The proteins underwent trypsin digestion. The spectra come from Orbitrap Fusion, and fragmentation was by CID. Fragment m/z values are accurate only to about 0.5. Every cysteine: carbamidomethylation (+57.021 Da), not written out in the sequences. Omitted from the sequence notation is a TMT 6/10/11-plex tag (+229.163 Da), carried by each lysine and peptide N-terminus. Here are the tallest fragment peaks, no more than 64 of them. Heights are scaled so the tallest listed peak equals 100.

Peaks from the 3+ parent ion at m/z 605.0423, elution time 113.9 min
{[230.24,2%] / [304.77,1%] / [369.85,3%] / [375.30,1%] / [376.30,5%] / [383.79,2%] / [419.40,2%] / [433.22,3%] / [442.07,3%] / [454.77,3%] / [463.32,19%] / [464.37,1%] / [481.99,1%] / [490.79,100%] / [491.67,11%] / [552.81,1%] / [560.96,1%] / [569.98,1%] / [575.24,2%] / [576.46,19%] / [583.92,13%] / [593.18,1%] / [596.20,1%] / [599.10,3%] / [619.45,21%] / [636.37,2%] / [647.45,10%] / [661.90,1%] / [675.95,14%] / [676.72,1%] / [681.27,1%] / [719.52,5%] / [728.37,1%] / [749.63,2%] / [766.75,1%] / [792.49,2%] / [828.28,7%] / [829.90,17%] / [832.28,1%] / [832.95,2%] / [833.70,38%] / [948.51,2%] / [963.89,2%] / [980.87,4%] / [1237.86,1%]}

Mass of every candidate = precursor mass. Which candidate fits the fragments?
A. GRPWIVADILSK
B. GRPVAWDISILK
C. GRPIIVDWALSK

C. Matches (b and y ions) = 7 for A, 3 for B and 16 for C.

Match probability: 99%
Peaks accounted for: y1 376.30, y2 463.32, y3 576.46, y4 647.45, y5 833.70, y6 948.51, b6(2+) 433.22, b7(2+) 490.79, b8(2+) 583.92, b9(2+) 619.45, b10(2+) 675.95, b11(2+) 719.52, b4-17 636.37, p-18(3+) 599.10, y2 M+1 464.37